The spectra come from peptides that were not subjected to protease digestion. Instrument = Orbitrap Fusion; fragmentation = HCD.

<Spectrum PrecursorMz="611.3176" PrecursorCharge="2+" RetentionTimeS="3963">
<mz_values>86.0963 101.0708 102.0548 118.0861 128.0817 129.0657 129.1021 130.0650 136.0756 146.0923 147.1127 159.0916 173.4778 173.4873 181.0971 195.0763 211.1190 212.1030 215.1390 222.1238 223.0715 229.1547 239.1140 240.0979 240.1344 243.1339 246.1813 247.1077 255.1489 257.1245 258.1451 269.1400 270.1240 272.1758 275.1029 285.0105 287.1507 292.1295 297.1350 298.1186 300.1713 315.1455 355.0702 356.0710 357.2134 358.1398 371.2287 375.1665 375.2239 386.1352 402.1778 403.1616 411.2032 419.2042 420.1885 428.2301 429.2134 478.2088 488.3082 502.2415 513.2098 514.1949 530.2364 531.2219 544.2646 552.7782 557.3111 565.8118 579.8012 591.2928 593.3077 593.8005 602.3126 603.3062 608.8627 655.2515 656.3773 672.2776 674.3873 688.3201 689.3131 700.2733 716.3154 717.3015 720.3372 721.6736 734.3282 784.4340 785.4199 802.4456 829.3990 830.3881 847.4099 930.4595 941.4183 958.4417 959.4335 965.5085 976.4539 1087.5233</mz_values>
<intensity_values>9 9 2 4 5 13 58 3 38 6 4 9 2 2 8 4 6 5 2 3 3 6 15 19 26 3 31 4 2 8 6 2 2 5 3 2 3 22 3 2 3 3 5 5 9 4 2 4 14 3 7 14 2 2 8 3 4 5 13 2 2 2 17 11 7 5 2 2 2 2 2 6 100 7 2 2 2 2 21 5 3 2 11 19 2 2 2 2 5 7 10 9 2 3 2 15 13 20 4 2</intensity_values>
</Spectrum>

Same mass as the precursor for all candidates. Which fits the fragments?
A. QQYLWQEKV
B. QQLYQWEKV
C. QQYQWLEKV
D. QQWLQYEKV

C - QQYQWLEKV. Matching b and y ions: 10 for A, 8 for B, 13 for C and 8 for D.

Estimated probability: 0.99
Assignments: 118.0861 is y1 | 246.1813 is y2 | 375.2239 is y3 | 488.3082 is y4 | 674.3873 is y5 | 802.4456 is y6 | 965.5085 is y7 | 257.1245 is b2 | 420.1885 is b3 | 734.3282 is b5 | 847.4099 is b6 | 976.4539 is b7 | 552.7782 is b8²⁺ | 229.1547 is y2-NH3 | 357.2134 is y3-H2O | 656.3773 is y5-H2O | 784.4340 is y6-H2O | 785.4199 is y6-NH3 | 239.1140 is b2-H2O | 240.0979 is b2-NH3 | 402.1778 is b3-H2O | 403.1616 is b3-NH3 | 530.2364 is b4-H2O | 531.2219 is b4-NH3 | 716.3154 is b5-H2O | 717.3015 is b5-NH3 | 829.3990 is b6-H2O | 830.3881 is b6-NH3 | 958.4417 is b7-H2O | 959.4335 is b7-NH3 | 1087.5233 is b8-NH3 | 544.2646 is b8-NH3²⁺ | 101.0708 is a1 | 602.3126 is parent-H2O²⁺ | 215.1390 is int LE-CO | 240.1344 is int EK-H2O | 243.1339 is int LE | 258.1451 is int EK | 272.1758 is int WL-CO | 287.1507 is int QW-CO | 292.1295 is int QY | 300.1713 is int WL | 315.1455 is int QW | 371.2287 is int LEK | 411.2032 is int WLE-H2O | 428.2301 is int QWL | 429.2134 is int WLE | 478.2088 is int YQW | 557.3111 is int WLEK | 591.2928 is int YQWL | 86.0963 is immonium L/I | 102.0548 is immonium E | 136.0756 is immonium Y | 159.0916 is immonium W